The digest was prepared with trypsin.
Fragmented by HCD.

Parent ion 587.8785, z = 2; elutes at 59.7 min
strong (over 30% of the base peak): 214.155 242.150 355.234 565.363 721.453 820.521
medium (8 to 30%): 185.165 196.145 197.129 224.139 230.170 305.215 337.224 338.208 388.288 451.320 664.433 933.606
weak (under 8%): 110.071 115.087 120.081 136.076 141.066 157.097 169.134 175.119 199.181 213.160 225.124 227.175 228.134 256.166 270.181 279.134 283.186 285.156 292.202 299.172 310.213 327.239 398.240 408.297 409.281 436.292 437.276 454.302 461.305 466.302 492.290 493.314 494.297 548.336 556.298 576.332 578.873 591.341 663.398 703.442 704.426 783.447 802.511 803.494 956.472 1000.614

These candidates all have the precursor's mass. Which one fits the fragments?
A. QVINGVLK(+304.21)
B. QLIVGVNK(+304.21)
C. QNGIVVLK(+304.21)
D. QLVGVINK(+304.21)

B

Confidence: very high
Peak assignments: VG internal 157.097 | IV-28 internal 185.165 | LI-28 internal 199.181 | IV internal 213.160 | a2 214.155 | b2-18 224.139 | b2-17 225.124 | LI internal 227.175 | b2 242.150 | VGV internal 256.166 | IVG internal 270.181 | tag ion 305.215 | a3 327.239 | b3-18 337.224 | b3-17 338.208 | b3 355.234 | b4-18 436.292 | b4-17 437.276 | y1 451.320 | b4 454.302 | b5-18 493.314 | b5-17 494.297 | y2-17 548.336 | y2 565.363 | precursor-18(2+) 578.873 | y3 664.433 | y4-18 703.442 | y4-17 704.426 | y4 721.453 | y5-17 803.494 | y5 820.521 | y6 933.606